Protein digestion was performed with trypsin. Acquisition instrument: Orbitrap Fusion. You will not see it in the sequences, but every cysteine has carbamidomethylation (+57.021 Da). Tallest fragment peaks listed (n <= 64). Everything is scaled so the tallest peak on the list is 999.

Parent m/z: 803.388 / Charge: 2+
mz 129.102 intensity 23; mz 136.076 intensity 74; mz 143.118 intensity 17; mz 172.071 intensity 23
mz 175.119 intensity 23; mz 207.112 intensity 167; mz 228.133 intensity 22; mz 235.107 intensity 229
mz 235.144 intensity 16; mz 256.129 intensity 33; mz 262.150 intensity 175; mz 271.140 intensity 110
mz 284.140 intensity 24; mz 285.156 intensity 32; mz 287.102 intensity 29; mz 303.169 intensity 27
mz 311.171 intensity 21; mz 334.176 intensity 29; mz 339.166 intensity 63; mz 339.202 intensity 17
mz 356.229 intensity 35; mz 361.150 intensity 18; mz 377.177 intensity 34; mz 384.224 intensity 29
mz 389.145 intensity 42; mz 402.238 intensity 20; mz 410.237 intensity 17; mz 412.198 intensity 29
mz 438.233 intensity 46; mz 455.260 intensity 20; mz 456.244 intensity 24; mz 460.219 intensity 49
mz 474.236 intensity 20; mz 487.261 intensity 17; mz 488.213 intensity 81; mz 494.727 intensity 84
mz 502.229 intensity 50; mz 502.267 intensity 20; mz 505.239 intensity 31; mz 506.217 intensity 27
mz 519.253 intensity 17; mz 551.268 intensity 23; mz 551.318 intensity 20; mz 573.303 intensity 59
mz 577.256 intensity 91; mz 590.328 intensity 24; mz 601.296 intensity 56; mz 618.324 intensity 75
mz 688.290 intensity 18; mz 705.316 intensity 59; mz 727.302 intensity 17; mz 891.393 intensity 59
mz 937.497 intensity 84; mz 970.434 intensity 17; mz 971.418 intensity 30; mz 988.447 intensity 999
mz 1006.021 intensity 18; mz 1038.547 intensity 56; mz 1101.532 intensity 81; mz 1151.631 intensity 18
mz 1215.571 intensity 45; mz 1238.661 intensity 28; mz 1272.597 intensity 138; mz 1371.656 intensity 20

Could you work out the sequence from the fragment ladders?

Given a precursor m/z of 803.388 and a charge of 2+, the neutral mass equals 1604.761 Da.

y series, C-terminal end first, starting from the mass of water plus a proton (19.018):
y1 175.119: +156.101 = R
y2 262.150: +87.031 = S
y3 377.177: +115.027 = D
y4 506.217: +129.040 = E
y5 577.256: +71.039 = A
y6 705.316: +128.060 = Q
y7 891.393: +186.077 = W
y8 988.447: +97.054 = P
y9 1101.532: +113.085 = L/I
y10 1215.571: +114.039 = N
y11 1272.597: +57.026 = G
y12 1371.656: +99.059 = V
From the last y ion up to MH+: 234.11 = a gap that fits A + Y, or F + S, or H + P (order open)

Series: b; read from: N-terminus; start: a proton (1.007):
b2 235.107: +234.100 = a gap that fits A + Y, or F + S, or H + P (order open)
b3 334.176: +99.069 = V
b5 505.239: +171.063 = a gap that fits G + N (order open)
b6 618.324: +113.085 = L/I

What the steps support is (234.100 Da)VGNLPWQAEDSR; they leave the rest open. Read L as L or I.

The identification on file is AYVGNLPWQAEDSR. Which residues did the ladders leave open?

Gap 234.100 -> AY (234.100)
The peptide's calculated mass is 1604.758 Da.

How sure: confident
Fragment annotation: {"136.08": "Imm-Y", "172.07": "internal-GN", "175.12": "y1", "207.11": "a2", "228.13": "internal-NL", "235.11": "b2", "262.15": "y2", "271.14": "internal-VGN", "284.14": "internal-PW", "285.16": "internal-GNL", "334.18": "b3", "377.18": "y3", "384.22": "internal-VGNL", "412.20": "internal-PWQ", "488.21": "b5-NH3", "494.73": "y8++", "505.24": "b5", "506.22": "y4", "551.27": "y9++", "577.26": "y5", "590.33": "a6", "601.30": "b6-NH3", "618.32": "b6", "688.29": "y6-NH3", "705.32": "y6", "727.30": "internal-PWQAED", "891.39": "y7", "970.43": "y8-H2O", "971.42": "y8-NH3", "988.45": "y8", "1101.53": "y9", "1215.57": "y10", "1272.60": "y11", "1371.66": "y12"}